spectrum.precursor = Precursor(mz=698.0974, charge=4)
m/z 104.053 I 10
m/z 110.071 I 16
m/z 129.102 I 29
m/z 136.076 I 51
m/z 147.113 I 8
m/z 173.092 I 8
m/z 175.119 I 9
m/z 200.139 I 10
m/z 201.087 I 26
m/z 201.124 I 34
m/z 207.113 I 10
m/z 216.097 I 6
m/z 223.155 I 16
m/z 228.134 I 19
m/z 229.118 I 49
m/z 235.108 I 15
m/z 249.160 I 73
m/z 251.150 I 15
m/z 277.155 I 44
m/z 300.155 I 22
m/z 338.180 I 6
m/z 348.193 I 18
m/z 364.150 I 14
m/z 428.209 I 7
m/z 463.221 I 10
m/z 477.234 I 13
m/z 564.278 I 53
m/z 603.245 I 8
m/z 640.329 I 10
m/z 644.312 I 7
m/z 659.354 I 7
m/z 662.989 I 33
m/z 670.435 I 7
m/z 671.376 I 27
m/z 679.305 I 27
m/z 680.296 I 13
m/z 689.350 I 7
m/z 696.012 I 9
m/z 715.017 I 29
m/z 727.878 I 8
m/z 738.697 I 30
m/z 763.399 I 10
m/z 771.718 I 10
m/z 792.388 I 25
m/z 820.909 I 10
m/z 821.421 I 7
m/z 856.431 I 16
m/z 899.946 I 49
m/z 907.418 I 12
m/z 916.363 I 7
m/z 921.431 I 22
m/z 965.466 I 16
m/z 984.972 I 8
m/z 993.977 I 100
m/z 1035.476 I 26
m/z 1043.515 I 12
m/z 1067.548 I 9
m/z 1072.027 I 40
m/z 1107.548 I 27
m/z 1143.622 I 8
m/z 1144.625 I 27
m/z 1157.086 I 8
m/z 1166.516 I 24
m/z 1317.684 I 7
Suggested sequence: IYAEVAGVGMSADAHHLTASHPEGLGAK
How sure: 99%
Alternatives: n/a
Intensity explained: 71%; Bond coverage: 17 of 27; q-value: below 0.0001; Order taken from the database: I1-Y2, H16-L17, T18-H21, P22-A27
Assignments: 104.053 [M immonium]; 110.071 [H immonium]; 129.102 [y1-H2O]; 136.076 [Y immonium]; 147.113 [y1]; 173.092 [int. TA]; 200.139 [y2-H2O]; 201.087 [int. AE]; 201.124 [y2-NH3]; 207.113 [int. YA-CO]; 223.155 [int. HL-CO]; 228.134 [int. VAG]; 235.108 [int. YA]; 249.160 [a2]; 251.150 [int. HL]; 277.155 [b2]; 300.155 [int. AEV]; 348.193 [b3]; 364.150 [int. YAE]; 463.221 [int. YAEV]; 477.234 [b4]; 659.354 [y13²⁺]; 662.989 [y20³⁺]; 671.376 [y7]; 696.012 [y21³⁺]; 715.017 [y22³⁺]; 727.878 [y14²⁺]; 738.697 [y23³⁺]; 763.399 [y15²⁺]; 771.718 [y24³⁺]; 820.909 [y16²⁺]; 856.431 [y17²⁺]; 899.946 [y18²⁺]; 965.466 [y19²⁺]; 984.972 [y20-H2O²⁺]; 993.977 [y20²⁺]; 1043.515 [y21²⁺]; 1067.548 [y11]; 1072.027 [y22²⁺]; 1107.548 [y23²⁺]; 1157.086 [y24²⁺]; 1317.684 [y13]
Likely interfering peptide: VEMNELDPEYR, 2+, precursor 697.82. Ions: 175.119 [y1]; 229.118 [b2]; 338.180 [y2]; 564.278 [y4]; 603.245 [b5]; 679.305 [y5]; 792.388 [y6]; 921.431 [y7]; 1035.476 [y8]; 1166.516 [y9]

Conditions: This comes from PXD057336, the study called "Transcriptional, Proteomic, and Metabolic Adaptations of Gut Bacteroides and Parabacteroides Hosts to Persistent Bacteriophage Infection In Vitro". Pellets and lyophilized supernatants were lysed in SDS/TEAB, reduced with DTT, alkylated with IAA and trypsin-digested on S-Trap columns. 1D nanoLC-MS/MS ran on a 75 cm C18 column with a 140 min gradient on an Orbitrap Exploris 480, top-15 DDA. The protein sample was treated with trypsin for digestion. The peptide ions were fragmented by HCD; the mass spectrometer was Orbitrap Exploris 480.